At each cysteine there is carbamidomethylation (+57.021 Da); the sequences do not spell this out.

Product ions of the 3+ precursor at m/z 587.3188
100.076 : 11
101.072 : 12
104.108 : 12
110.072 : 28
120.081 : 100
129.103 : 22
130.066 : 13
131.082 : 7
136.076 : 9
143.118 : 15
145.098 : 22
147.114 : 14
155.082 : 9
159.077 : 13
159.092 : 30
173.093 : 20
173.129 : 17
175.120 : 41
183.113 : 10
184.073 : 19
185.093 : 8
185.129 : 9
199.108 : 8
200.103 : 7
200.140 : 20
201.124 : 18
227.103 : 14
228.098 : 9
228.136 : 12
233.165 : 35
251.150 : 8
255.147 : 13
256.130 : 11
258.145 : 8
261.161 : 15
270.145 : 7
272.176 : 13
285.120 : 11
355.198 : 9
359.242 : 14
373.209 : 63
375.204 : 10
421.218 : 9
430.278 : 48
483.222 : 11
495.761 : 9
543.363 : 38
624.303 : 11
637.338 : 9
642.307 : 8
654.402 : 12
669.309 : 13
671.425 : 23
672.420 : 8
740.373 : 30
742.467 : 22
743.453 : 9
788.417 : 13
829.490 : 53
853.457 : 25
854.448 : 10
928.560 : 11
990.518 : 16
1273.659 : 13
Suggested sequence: ATTADSLATVSAQLAAIR (0.90)
Precursor mass error: -7.4 ppm | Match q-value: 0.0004 | Source protein: Valine--tRNA ligase, mitochondrial (cyt-20, P28350) | Measured neutral mass: 1758.935 Da | Residues whose order the peaks leave open: A1-T2, T3-T9, A16-I17
Annotated peaks:
175.120: y1
359.242: y3
430.278: y4
543.363: y5
671.425: y6
742.467: y7
829.490: y8
928.560: y9
173.093: b2
654.402: y6-17
155.082: b2-18
256.130: b3-18
642.307: b7-18
145.098: a2
258.145: int(VSA)
373.209: int(SLAT)
101.072: immonium Q

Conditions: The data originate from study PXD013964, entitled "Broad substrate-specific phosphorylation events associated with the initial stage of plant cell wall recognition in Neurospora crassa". Sample: Neurospora crassa. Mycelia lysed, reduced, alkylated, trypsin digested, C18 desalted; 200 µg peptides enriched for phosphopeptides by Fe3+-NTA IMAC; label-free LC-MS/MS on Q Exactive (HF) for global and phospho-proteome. Recorded for this sample: strain: FGSC 2489; genotype: wild type; medium: Vogel's salts, pre-grown on 2% sucrose; treatment: cellobiose; dose: 0.5%; time: 2 minute. Cleaved with trypsin.